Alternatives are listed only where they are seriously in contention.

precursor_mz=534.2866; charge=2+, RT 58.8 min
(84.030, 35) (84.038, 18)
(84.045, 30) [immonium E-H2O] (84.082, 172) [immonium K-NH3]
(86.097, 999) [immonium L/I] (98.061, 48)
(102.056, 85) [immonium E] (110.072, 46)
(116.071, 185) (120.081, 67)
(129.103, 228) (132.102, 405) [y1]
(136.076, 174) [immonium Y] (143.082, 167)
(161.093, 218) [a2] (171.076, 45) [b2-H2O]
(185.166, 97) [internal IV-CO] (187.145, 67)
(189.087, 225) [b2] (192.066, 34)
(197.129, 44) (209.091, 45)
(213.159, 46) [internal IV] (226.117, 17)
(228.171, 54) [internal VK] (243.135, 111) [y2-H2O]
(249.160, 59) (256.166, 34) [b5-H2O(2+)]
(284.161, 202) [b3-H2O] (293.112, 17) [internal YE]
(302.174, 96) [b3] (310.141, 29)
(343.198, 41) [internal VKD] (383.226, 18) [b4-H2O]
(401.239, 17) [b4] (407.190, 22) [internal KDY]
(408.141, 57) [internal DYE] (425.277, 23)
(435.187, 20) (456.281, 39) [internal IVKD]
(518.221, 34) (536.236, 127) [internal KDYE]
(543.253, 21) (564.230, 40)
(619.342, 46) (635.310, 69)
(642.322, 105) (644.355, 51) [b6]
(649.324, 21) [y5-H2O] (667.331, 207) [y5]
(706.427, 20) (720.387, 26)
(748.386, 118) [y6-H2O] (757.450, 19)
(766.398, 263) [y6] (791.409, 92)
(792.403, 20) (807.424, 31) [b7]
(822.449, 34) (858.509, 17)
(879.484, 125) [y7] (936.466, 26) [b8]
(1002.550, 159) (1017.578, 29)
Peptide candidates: {"STIVKDYEL": 0.99}
Calculated monoisotopic mass: 1066.5546 Da; Share of listed intensity explained: 69%; Neutral mass: 1066.559 Da; Order not fixed by the main ion series: S1-T2, K5-D6

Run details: The analysed material came from Homo sapiens. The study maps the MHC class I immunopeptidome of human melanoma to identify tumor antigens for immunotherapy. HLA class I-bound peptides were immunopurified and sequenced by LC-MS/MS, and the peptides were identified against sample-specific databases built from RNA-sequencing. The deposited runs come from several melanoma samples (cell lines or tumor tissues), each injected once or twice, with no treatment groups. Sample details: extract: MHC class I immunoprecipitated peptides. No protease was added before measurement. Instrument for these spectra: orbitrap.